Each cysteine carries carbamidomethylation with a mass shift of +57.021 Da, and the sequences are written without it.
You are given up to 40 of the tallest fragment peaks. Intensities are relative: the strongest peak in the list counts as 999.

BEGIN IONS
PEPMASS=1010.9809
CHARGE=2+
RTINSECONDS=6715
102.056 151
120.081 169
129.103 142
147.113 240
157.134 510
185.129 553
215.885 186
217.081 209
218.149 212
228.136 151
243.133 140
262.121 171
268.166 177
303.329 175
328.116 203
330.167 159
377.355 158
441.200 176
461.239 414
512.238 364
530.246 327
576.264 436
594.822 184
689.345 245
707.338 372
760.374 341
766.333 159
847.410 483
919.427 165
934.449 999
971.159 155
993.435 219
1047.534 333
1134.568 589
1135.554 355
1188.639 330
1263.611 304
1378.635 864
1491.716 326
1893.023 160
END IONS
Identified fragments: 147.113 = y1, 218.149 = y2, 461.239 = y4, 576.264 = y5, 689.345 = y6, 760.374 = y7, 847.410 = y8, 934.449 = y9, 1047.534 = y10, 1134.568 = y11, 1263.611 = y12, 1378.635 = y13, 1491.716 = y14, 185.129 = b2, 530.246 = b5, 129.103 = y1-H2O, 330.167 = y3-NH3, 512.238 = b5-H2O, 157.134 = a2, 217.081 = DT internal, 243.133 = LE internal, 102.056 = E immonium
Ranked matches: {"ALEDTIDESLSSAIDNEAK": "99%"}
Mods: none | Molecular formula: C83H137N21O37 | Calculated mass: 2019.9484 Da | Explained intensity: 69% | Precursor neutral mass: 2019.947 Da | Residues the ladder does not order: A1-L2, E3-T5, N16-E17

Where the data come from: Cleaved with trypsin. The peptide ions were fragmented by HCD.